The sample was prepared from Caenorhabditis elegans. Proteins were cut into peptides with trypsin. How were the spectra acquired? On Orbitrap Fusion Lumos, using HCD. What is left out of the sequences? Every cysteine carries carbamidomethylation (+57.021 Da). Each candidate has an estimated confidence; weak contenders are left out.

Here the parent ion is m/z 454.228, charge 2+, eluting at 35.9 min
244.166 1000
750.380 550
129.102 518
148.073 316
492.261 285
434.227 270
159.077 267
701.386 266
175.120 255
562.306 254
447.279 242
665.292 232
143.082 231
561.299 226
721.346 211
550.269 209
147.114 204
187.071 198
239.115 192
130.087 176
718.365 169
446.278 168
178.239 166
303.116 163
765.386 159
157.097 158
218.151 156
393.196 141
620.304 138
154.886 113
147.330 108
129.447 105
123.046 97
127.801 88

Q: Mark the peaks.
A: 143.082 [b2]; 175.120 [y1]; 303.116 [b3]; 393.196 [y3]; 492.261 [y4]; 701.386 [y6-CH4SO]; 765.386 [y6]

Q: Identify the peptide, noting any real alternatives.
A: AACLVAM(ox)R
Reliability: 99%

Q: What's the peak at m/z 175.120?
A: The signal at m/z 175.120 corresponds to y1, namely the last residue (R), charge 1+.

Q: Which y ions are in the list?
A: y1, y3, y4 and y6.